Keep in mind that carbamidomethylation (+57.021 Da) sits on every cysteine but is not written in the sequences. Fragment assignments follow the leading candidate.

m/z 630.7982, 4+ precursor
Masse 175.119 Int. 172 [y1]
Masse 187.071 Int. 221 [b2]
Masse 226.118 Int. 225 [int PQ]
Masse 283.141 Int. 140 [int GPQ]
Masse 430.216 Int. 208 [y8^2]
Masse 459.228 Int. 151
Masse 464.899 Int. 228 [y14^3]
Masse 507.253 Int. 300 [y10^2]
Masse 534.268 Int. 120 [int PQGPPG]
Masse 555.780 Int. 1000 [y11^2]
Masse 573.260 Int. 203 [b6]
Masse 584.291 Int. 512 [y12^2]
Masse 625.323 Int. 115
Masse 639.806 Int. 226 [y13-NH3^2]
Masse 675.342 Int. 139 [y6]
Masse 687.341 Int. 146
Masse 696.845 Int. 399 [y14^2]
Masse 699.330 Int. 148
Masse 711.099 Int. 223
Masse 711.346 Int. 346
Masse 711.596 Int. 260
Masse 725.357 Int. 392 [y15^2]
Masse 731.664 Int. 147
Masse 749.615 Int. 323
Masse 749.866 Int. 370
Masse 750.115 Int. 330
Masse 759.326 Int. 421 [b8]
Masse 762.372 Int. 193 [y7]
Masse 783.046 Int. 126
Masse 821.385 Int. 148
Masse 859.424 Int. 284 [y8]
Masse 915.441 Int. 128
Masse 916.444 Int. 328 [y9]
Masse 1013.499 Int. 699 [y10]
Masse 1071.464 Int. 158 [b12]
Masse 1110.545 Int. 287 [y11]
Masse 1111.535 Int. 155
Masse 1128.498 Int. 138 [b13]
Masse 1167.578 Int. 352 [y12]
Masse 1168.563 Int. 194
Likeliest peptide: GESGNKGEPGSAGPQGPPGPSGEEGKR
How sure: firm
Lower-ranked matches: none
Modified residues: none
Monoisotopic mass: 2519.1637 Da
Matched intensity: 69%
Cleavages seen: 13 of 26
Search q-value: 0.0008
Protein: Collagen alpha-2(I) chain (COL1A2, P08123)
Measured neutral mass: 2519.164 Da

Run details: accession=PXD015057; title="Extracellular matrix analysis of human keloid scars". The biological source of the sample is Homo sapiens. Conditions of this sample: material: dermis (de-epithelialized skin); extract: 4 M guanidine hydrochloride (integral ECM fraction). Cleavage enzyme: trypsin. Data were collected on Q Exactive.